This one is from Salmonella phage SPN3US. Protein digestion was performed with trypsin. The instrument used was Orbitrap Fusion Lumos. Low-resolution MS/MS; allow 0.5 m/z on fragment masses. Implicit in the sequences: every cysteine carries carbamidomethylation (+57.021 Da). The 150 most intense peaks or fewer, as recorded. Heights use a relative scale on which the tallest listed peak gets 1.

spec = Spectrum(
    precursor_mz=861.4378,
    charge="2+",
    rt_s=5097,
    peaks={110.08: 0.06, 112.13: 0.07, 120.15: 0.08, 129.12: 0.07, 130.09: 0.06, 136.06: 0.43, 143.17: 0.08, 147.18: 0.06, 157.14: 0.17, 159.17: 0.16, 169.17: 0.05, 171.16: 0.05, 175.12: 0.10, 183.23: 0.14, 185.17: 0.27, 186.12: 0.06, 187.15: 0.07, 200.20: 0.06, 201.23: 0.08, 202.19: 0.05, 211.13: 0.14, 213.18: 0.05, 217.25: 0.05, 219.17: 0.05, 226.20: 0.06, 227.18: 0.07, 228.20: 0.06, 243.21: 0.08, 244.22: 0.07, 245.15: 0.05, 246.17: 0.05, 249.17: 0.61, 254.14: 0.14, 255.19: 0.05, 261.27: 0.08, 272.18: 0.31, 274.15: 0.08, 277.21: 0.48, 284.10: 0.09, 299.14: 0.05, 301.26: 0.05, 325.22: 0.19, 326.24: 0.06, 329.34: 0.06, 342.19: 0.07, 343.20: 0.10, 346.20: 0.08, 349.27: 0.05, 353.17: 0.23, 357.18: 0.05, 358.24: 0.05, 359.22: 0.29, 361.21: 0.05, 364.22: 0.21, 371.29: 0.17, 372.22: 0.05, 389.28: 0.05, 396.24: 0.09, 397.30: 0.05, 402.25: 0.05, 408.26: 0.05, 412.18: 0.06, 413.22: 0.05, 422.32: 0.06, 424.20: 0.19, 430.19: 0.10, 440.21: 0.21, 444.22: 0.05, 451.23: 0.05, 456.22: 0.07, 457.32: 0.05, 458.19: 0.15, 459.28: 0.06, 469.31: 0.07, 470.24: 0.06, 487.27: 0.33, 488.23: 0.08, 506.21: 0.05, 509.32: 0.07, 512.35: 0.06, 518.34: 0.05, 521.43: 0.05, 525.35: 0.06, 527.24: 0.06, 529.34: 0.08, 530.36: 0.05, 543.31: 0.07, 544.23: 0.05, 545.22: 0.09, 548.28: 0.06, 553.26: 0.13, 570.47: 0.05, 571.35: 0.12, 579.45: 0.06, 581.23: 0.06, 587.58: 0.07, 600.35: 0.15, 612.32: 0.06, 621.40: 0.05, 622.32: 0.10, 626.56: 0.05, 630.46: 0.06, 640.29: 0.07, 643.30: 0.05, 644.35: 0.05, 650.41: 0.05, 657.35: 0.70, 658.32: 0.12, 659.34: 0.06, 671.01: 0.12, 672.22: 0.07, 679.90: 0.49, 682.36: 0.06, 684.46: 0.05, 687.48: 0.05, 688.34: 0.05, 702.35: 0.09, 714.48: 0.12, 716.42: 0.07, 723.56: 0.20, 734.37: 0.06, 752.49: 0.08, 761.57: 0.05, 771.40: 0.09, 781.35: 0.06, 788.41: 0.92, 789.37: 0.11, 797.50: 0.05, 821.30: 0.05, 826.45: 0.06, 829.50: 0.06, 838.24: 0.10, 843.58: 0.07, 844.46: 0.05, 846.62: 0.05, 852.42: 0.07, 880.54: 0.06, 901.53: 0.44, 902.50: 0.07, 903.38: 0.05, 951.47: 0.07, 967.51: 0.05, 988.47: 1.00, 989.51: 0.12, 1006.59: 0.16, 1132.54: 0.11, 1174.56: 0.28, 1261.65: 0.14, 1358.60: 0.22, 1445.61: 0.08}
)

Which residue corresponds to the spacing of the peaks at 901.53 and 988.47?
The step is 86.94; serine (S) has residue mass 87.03 and matches it.

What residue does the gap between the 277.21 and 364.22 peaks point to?
Delta = 87.01; match: serine (S) (residue mass 87.03).

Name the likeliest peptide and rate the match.
YLSPSWSIMGIQSPR [secure]

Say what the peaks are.
175.12: y1
272.18: y2
359.22: y3
487.27: y4
600.35: y5
657.35: y6
788.41: y7
901.53: y8
988.47: y9
1174.56: y10
1261.65: y11
1358.60: y12
679.90: y12^2
723.56: y13^2
277.21: b2
364.22: b3
548.28: b5
734.37: b6
821.30: b7
157.14: y1-H2O
254.14: y2-H2O
342.19: y3-NH3
771.40: y7-NH3
622.32: y11-H2O^2
671.01: y12-H2O^2
714.48: y13-H2O^2
346.20: b3-H2O
716.42: b6-H2O
249.17: a2
159.17: imm W
488.23: y4 isotope
658.32: y6 isotope
789.37: y7 isotope
902.50: y8 isotope
989.51: y9 isotope

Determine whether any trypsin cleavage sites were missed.
None.

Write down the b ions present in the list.
b2, b3, b5, b6 and b7.

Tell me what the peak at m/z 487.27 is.
m/z 487.27 corresponds to y4, i.e. the last 4 residues (QSPR), charge 1+.

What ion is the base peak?
The peak at m/z 988.47 belongs to y9, i.e. the last 9 residues (SIMGIQSPR), charge 1+.